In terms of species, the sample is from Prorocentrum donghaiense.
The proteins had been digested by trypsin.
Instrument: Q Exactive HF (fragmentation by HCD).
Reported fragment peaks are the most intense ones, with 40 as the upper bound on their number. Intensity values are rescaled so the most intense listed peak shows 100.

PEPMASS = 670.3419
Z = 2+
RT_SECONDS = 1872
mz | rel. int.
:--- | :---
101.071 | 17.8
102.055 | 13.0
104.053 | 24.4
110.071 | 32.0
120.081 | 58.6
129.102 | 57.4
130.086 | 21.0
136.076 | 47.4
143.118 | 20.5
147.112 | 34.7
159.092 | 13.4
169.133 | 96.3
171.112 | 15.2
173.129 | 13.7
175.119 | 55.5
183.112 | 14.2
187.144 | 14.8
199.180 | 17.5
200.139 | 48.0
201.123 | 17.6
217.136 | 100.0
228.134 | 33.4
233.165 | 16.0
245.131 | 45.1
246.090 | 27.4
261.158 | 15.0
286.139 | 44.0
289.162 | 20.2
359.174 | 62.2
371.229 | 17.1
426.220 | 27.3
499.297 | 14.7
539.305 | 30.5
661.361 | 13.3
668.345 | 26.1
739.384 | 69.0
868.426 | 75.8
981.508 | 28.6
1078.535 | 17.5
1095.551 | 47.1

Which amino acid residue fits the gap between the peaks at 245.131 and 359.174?
Difference 114.043, in line with asparagine (N) (residue mass 114.043).

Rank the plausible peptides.
1) LMNLEAELHNR, 99%

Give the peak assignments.
mz,ion
102.06,immonium E
104.05,immonium M
110.07,immonium H
175.12,y1
200.14,int NL-CO
217.14,a2
228.13,int NL
245.13,b2
246.09,int MN
289.16,y2
359.17,b3
426.22,y3
539.31,y4
668.35,y5
739.38,y6
868.43,y7
981.51,y8
1078.54,y9-NH3
1095.55,y9

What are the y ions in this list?
y1, y2, y3, y4, y5, y6, y7, y8 and y9.

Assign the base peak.
m/z 217.136 is a2: the first 2 residues (LM), charge 1+, minus CO.

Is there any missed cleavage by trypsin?
Zero missed sites.

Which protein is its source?
Clp R domain-containing protein (PCOR1329_LOCUS69679, A0ABN9WQP3, Prorocentrum cordatum), residues 520 to 530.